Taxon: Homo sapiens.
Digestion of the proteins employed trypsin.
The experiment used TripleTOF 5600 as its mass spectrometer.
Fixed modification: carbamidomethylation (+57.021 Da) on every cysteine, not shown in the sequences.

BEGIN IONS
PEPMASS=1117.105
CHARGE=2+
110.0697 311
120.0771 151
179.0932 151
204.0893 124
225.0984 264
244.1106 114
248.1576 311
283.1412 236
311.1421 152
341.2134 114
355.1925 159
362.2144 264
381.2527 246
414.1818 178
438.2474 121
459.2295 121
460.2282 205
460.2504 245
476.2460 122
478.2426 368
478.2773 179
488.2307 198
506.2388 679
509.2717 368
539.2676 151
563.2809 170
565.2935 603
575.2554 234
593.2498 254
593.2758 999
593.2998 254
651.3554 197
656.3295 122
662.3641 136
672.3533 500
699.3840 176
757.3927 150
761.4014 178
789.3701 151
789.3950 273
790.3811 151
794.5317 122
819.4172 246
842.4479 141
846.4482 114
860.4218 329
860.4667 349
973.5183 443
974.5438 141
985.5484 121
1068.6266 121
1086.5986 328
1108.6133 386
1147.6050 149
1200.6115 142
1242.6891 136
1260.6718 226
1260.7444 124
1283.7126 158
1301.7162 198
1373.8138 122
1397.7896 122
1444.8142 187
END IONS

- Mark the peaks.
  * 248.1576 = y(2)
* 509.2717 = y(4)
* 672.3533 = y(5)
* 819.4172 = y(6)
* 1147.6050 = y(9)
* 1260.6718 = y(10)
* 1444.8142 = y(12)
* 506.2388 = b(5)
* 593.2758 = b(6)
* 789.3950 = b(8)
* 860.4218 = b(9)
* 973.5183 = b(10)
* 1086.5986 = b(11)
* 1301.7162 = b(13)
* 651.3554 = b(13) 2+
* 488.2307 = b(5)-H2O
* 575.2554 = b(6)-H2O
* 699.3840 = b(14)-NH3 2+
* 478.2426 = a(5)
* 761.4014 = a(8)
* 381.2527 = internal PVAL
* 110.0697 = H immonium

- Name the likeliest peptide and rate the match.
  [Gln->pyro-Glu]-QLGSHSPVALLNTLFYFNTK, very strong

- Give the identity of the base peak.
  The signal at m/z 593.2758 is annotated b(6): the first 6 residues (QLGSHS), charge 1+.

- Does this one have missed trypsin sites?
  The peptide contains none.

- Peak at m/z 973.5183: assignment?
  What appears at m/z 973.5183 is b(10), namely the first 10 residues (QLGSHSPVAL), charge 1+.

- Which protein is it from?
  Zinc finger MYM-type protein 2 (ZMYM2, Q9UBW7), residues 1206 to 1225.